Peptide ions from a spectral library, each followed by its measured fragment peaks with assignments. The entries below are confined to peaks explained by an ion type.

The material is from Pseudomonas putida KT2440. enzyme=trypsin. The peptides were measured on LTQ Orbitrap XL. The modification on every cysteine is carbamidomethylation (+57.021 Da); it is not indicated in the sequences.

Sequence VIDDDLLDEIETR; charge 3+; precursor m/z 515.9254
BEGIN PEAKS
175.12(0.723) y1
185.16(0.319) a2
213.16(0.152) b2
229.12(0.147) int(ID)
245.08(0.061) int(DE)
276.17(0.495) y2
346.09(0.231) int(DDD)
405.21(0.460) y3
459.17(0.265) int(IDDD)
518.29(0.513) y4
558.24(0.355) b5
647.33(0.368) y5
762.36(1.000) y6
END PEAKS
Assignment confidence: confident, 99%